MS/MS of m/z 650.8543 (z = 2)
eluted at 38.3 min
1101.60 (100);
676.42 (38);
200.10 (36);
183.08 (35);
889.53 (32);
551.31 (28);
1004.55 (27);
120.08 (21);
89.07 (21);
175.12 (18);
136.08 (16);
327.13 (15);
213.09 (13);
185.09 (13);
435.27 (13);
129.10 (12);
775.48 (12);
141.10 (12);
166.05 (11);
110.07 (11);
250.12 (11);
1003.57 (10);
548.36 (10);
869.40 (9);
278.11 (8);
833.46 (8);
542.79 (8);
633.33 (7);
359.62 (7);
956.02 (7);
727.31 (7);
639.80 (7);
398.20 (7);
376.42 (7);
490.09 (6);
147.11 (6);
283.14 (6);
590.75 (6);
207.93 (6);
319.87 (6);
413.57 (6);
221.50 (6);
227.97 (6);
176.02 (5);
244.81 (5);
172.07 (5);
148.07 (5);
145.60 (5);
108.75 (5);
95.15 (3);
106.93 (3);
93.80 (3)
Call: AQPDNVQIFIR
Assignment confidence: 99%
Formula: C58H93N17O17
Theoretical neutral mass: 1299.6935 Da
Share of listed intensity explained: 61%
Cleavages seen: 8 of 10
Precursor neutral mass: 1299.694 Da
Order not shown by the fragments: A1-Q2, F9-I10
Annotation:
1101.60 (100) "y_9";
676.42 (38) "y_5";
200.10 (36) "b_2";
183.08 (35) "b_2-NH3";
889.53 (32) "y_7";
551.31 (28) "y_9(2+)";
1004.55 (27) "y_8";
120.08 (21) "immonium F";
89.07 (21) "n/a";
175.12 (18) "y_1";
136.08 (16) "n/a";
327.13 (15) "internal PDN";
213.09 (13) "internal PD";
185.09 (13) "internal PD-CO";
435.27 (13) "y_3";
129.10 (12) "n/a";
775.48 (12) "y_6";
141.10 (12) "n/a";
166.05 (11) "n/a";
110.07 (11) "n/a";
250.12 (11) "n/a";
1003.57 (10) "n/a";
548.36 (10) "y_4";
869.40 (9) "n/a";
278.11 (8) "n/a";
833.46 (8) "n/a";
542.79 (8) "y_9-NH3(2+)";
633.33 (7) "n/a";
359.62 (7) "n/a";
956.02 (7) "n/a";
727.31 (7) "n/a";
639.80 (7) "n/a";
398.20 (7) "n/a";
376.42 (7) "n/a";
490.09 (6) "n/a";
147.11 (6) "n/a";
283.14 (6) "n/a";
590.75 (6) "n/a";
207.93 (6) "n/a";
319.87 (6) "n/a";
413.57 (6) "n/a";
221.50 (6) "n/a";
227.97 (6) "n/a";
176.02 (5) "n/a";
244.81 (5) "n/a";
172.07 (5) "n/a";
148.07 (5) "n/a";
145.60 (5) "n/a";
108.75 (5) "n/a";
95.15 (3) "n/a";
106.93 (3) "n/a";
93.80 (3) "n/a"

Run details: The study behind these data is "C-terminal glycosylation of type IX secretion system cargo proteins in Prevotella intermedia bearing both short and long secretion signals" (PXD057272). Source species: Prevotella intermedia ATCC 25611 = DSM 20706. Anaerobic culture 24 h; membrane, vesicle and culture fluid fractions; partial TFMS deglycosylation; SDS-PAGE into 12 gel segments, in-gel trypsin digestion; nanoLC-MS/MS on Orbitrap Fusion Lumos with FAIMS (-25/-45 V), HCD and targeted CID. The sample: strain: ATCC 25611; medium: brain-heart infusion and tryptic soy broth with hemin, vitamin K and cysteine; time: 24 h growth. Peptides were produced with trypsin as the protease. Instrument used: Orbitrap Fusion Lumos.